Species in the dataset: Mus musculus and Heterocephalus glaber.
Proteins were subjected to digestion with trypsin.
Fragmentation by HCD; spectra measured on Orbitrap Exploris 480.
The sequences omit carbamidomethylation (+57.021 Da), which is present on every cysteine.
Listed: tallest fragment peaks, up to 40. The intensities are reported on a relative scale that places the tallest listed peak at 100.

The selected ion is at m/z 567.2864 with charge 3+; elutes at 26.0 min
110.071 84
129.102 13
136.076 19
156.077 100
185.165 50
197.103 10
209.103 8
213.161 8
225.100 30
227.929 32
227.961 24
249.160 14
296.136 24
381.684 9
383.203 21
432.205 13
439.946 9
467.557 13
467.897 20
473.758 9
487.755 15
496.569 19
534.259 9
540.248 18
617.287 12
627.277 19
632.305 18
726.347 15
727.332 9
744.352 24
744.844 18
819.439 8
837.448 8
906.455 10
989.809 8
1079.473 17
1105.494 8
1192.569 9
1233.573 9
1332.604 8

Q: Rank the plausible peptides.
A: VISHAISEHVEDAGVH (99%)

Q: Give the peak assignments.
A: immonium H 110.071, y1 156.077, a2 185.165, SH-CO internal 197.103, HA internal 209.103, b2 213.161, SH internal 225.100, SHA internal 296.136, y4 383.203, y8++ 432.205, y13+++ 467.557, b9++ 487.755, y14+++ 496.569, y10++ 540.248, y6 627.277, y12++ 632.305, y7 726.347, y14++ 744.352, b8-H2O 819.439, b8 837.448, y10 1079.473, y11 1192.569